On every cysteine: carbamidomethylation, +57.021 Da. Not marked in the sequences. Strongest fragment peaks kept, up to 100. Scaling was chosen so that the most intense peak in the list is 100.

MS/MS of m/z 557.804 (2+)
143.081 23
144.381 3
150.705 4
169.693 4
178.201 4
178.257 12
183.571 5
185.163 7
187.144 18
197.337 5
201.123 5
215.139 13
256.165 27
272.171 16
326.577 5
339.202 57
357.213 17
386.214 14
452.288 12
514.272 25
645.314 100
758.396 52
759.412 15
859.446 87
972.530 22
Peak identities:
272.171 → y2
386.214 → y3
514.272 → y4
645.314 → y5
758.396 → y6
859.446 → y7
972.530 → y8
143.081 → b1
256.165 → b2
357.213 → b3
339.202 → b3-H2O
452.288 → b4-H2O
187.144 → internal-IT-CO
215.139 → internal-IT
Sequence: [Carbamyl]-VITIMQNPR - probable, 90%
Modified residues: carbamylation on the N-terminus; Monoisotopic mass: 1113.5965 Da; Share of listed intensity explained: 87%; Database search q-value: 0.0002; Order not fixed by the main ion series: P8-R9

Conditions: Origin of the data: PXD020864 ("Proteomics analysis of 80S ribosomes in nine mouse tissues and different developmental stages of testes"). Organism: Mus musculus. Conditions of this sample: material: liver; time: adult; extract: 80S ribosome (monosome) proteins. The protease used was trypsin. Precursors were fragmented using HCD; instrument: Orbitrap Fusion Lumos.